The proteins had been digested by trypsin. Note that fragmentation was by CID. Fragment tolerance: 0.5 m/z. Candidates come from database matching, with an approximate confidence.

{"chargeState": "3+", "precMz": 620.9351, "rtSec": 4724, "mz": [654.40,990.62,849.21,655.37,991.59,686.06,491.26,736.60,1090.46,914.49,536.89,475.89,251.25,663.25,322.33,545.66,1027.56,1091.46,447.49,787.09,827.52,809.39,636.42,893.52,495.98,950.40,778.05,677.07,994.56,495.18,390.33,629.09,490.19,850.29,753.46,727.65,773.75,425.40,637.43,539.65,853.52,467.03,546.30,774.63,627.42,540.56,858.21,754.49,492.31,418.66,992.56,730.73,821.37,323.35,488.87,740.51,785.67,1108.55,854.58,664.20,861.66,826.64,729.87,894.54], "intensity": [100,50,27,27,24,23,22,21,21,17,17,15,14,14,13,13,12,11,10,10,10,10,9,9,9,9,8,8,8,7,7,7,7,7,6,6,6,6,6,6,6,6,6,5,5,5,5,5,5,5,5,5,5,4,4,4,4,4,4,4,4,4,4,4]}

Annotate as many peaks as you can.
390.33 (y3 +TNR); 491.26 (y4 +T); 654.40 (y5 +Y); 753.46 (y6 +V); 663.25 (b5); 849.21 (b6 +W); 950.40 (b7 +T); 475.89 (b7++); 1108.55 (b9 +GT); 686.06 (b11++ +VY); 736.60 (b12++ +T); 787.09 (b13++ +T); 636.42 (y5-H2O); 447.49 (y8-H2O++); 1090.46 (b9-H2O); 545.66 (b9-H2O++); 677.07 (b11-H2O++); 778.05 (b13-H2O++); 492.31 (y4 isotope); 655.37 (y5 isotope); 664.20 (b5 isotope); 850.29 (b6 isotope); 1091.46 (b9-H2O isotope)

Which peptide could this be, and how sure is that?
  HSC[+57.0215]DYWTGTVYTTNR (confidence 0.99)

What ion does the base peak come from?
mz=654.40; ion=y5; description=the last 5 residues (YTTNR), charge 1+

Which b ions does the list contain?
b5, b6, b7, b9, b11, b12 and b13.

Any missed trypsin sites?
No missed cleavages.

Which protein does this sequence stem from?
AMP nucleosidase (B9G79_12580, A0A1Z3NA88, Bdellovibrio bacteriovorus), residues 147 to 161.